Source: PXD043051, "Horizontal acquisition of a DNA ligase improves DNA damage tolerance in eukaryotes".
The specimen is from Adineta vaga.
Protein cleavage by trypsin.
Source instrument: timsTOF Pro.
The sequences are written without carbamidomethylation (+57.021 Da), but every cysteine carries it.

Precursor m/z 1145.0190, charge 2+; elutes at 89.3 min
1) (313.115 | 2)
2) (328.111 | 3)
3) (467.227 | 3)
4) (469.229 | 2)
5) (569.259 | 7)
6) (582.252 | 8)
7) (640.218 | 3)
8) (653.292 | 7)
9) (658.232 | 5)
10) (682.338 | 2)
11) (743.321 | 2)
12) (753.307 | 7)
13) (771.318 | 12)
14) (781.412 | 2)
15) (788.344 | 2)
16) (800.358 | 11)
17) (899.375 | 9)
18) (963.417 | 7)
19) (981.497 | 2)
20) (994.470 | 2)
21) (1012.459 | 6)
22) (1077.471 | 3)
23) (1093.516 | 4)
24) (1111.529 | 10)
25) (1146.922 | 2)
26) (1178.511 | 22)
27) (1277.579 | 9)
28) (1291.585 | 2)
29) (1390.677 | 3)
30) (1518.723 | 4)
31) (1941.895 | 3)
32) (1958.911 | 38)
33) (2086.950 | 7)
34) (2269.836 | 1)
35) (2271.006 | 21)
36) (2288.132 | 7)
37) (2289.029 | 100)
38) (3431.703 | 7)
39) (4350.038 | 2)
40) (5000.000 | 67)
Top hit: DSQPDDIQLVTNYFADYER
Est. probability: 0.99
Mods: none; Theoretical neutral mass: 2288.0233 Da; Explained intensity: 69%; Cleavages seen: 12 of 18; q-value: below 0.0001; Residues whose order the peaks leave open: D1-Q3, P4-D6, Y17-R19
Fragment assignments:
1) (313.115 | 2) (b3-H2O)
2) (328.111 | 3) (unknown)
3) (467.227 | 3) (y3)
4) (469.229 | 2) (unknown)
5) (569.259 | 7) (internal-PDDIQ)
6) (582.252 | 8) (y4)
7) (640.218 | 3) (b6-H2O)
8) (653.292 | 7) (y5)
9) (658.232 | 5) (b6)
10) (682.338 | 2) (internal-PDDIQL)
11) (743.321 | 2) (a7)
12) (753.307 | 7) (b7-H2O)
13) (771.318 | 12) (b7)
14) (781.412 | 2) (unknown)
15) (788.344 | 2) (unknown)
16) (800.358 | 11) (y6)
17) (899.375 | 9) (b8)
18) (963.417 | 7) (y7)
19) (981.497 | 2) (unknown)
20) (994.470 | 2) (unknown)
21) (1012.459 | 6) (b9)
22) (1077.471 | 3) (y8)
23) (1093.516 | 4) (b10-H2O)
24) (1111.529 | 10) (b10)
25) (1146.922 | 2) (unknown)
26) (1178.511 | 22) (y9)
27) (1277.579 | 9) (y10)
28) (1291.585 | 2) (unknown)
29) (1390.677 | 3) (y11)
30) (1518.723 | 4) (y12)
31) (1941.895 | 3) (y16-NH3)
32) (1958.911 | 38) (y16)
33) (2086.950 | 7) (unknown)
34) (2269.836 | 1) (unknown)
35) (2271.006 | 21) (unknown)
36) (2288.132 | 7) (unknown)
37) (2289.029 | 100) (parent)
38) (3431.703 | 7) (unknown)
39) (4350.038 | 2) (unknown)
40) (5000.000 | 67) (unknown)